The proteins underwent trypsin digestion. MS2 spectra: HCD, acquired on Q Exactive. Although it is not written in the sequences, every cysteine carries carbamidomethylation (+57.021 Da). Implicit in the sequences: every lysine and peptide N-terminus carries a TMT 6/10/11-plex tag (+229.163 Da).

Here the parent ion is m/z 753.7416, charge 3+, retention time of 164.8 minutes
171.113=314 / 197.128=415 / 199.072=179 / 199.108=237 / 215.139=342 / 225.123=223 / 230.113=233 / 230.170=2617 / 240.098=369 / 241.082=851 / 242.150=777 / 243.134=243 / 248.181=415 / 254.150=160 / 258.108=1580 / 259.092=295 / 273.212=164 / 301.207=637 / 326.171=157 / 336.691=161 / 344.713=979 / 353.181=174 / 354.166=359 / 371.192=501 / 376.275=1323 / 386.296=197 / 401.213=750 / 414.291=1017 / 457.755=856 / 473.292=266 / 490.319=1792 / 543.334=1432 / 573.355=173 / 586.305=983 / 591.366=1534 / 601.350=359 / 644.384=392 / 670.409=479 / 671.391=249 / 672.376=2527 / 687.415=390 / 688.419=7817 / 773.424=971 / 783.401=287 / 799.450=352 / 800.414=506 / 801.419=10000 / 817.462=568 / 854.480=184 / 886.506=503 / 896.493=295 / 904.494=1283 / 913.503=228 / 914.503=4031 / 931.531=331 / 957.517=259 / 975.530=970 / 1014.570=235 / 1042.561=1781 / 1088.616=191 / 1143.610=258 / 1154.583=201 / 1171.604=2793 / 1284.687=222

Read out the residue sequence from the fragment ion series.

The 3+ precursor at m/z 753.7416 corresponds to a neutral mass of 2258.203 Da.

y series from the C-terminal end, starting value H2O + H+ (19.018):
y1 376.275: +357.257 = K(+229.16)
y2 490.319: +114.044 = N
y3 591.366: +101.047 = T
y4 688.419: +97.053 = P
y5 817.462: +129.043 = E
y6 904.494: +87.032 = S
y7 975.530: +71.036 = A
y8 1088.616: +113.086 = L/I
Taking the last y ion from MH+ leaves 1170.59 = a gap (residues unknown)

Reading from the N-terminal end, the b series starts at a proton (1.007):
b1 301.207: +300.200 = A with the terminal +229.16
b2 414.291: +113.084 = L/I
b3 543.334: +129.043 = E
b4 672.376: +129.042 = E
b5 801.419: +129.043 = E
b6 914.503: +113.084 = L/I
b7 1042.561: +128.058 = Q
b8 1171.604: +129.043 = E
b9 1284.687: +113.083 = L/I

Matched peptide: AIEEELQEIASEPTNK. Calculated mass: 2258.205 Da. Caveat: nothing in these steps tells L from I.

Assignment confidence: 99%
Marked peaks: 801.419 -> b5 | 688.419 -> y4 | 914.503 -> b6 | 1171.604 -> b8 | 230.170 -> tag ion | 672.376 -> b4 | 490.319 -> y2 | 1042.561 -> b7 | 258.108 -> int. QE | 591.366 -> y3 | 543.334 -> b3 | 376.275 -> y1 | 904.494 -> y6 | 414.291 -> b2 | 344.713 -> y4++ | 773.424 -> a5 | 975.530 -> y7 | 241.082 -> int. EE-H2O | 242.150 -> int. LQ | 301.207 -> b1 | 817.462 -> y5 | 886.506 -> a6 | 371.192 -> int. ELQ | 670.409 -> y4-H2O | 644.384 -> a4 | 240.098 -> int. QE-H2O | 799.450 -> y5-H2O | 215.139 -> int. IE-CO | 171.113 -> int. PT-CO | 896.493 -> b6-H2O | 259.092 -> int. EE | 783.401 -> b5-H2O | 473.292 -> y2-NH3 | 957.517 -> y7-H2O | 1143.610 -> a8 | 671.391 -> y4-NH3 | 243.134 -> int. IE | 199.108 -> int. PT | 1014.570 -> a7 | 230.113 -> int. QE-CO | 225.123 -> int. IE-H2O | 1284.687 -> b9 | 1154.583 -> b8-NH3 | 386.296 -> a2 | 1088.616 -> y8 | 353.181 -> int. ELQ-H2O | 573.355 -> y3-H2O | 273.212 -> a1